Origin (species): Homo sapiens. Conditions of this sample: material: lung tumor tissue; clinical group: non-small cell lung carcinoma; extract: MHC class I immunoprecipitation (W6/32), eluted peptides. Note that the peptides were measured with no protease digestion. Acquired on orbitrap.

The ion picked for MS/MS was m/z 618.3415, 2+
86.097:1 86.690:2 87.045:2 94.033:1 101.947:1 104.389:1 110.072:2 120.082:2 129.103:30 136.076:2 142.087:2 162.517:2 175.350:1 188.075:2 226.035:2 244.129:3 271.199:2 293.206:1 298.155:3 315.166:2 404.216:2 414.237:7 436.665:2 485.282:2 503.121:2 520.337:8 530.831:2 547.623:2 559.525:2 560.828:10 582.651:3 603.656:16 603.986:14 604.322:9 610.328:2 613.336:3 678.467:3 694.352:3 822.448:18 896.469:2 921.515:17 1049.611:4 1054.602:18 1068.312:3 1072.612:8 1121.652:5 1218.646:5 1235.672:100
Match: DAKVKQRIDY
How sure: 0.99
Other contenders: none found
Mods: none | Chemical formula: C54H90N16O17 | Precursor error: +1.2 ppm | Source protein: Unconventional myosin-Ic (MYO1C, O00159) | Precursor neutral mass: 1234.668 Da | Order taken from the database: Q6-D9
Annotated peaks:
86.097 immonium L/I
136.076 immonium Y
315.166 b(3)
414.237 b(4)
560.828 y(9)^2
694.352 y(5)
822.448 y(6)
921.515 y(7)
1049.611 y(8)
1054.602 b(9)
1235.672 precursor